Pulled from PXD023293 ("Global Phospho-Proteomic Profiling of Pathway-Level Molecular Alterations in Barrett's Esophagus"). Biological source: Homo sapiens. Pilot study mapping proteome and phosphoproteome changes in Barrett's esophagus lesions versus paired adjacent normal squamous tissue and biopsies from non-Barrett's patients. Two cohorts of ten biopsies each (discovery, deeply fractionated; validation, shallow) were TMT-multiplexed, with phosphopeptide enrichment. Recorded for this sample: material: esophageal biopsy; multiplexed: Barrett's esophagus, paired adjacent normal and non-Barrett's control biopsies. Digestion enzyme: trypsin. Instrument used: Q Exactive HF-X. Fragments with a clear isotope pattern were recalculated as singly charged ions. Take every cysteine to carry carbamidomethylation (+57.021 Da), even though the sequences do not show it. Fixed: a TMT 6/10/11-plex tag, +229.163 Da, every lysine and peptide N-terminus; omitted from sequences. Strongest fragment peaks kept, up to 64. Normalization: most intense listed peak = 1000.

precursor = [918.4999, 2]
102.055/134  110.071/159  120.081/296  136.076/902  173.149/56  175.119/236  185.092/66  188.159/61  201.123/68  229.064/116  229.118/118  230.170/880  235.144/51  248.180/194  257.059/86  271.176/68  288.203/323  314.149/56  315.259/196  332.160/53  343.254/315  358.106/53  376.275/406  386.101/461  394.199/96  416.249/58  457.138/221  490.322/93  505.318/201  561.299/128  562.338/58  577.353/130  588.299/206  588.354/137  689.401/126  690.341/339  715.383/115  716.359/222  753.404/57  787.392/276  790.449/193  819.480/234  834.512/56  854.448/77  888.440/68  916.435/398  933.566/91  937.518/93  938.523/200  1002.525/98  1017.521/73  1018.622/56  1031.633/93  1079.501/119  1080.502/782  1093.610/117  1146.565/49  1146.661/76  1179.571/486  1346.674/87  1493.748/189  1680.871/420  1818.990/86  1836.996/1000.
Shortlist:
1) LFSLELVDESGEIR [confident, 99%]
Calculated monoisotopic mass: 1834.9879 Da | Bonds covered: 10 of 13 | Protein match: Replication protein A 70 kDa DNA-binding subunit (RPA1, P27694) | Position in protein: 221-234 | Measured neutral mass: 1834.985 Da | Order not shown by the fragments: L6-V7, S10-E12
Marked peaks:
ion	m/z
Imm-E	102.06
Imm-F	120.08
y1	175.12
intact tag	230.17
y2-NH3	271.18
y2	288.20
a1	315.26
b1	343.25
b2	490.32
y5	561.30
b3	577.35
y6	690.34
b5	819.48
y9	1017.52
b7	1031.63
y10	1146.57
b8	1146.66
y12	1346.67
y13	1493.75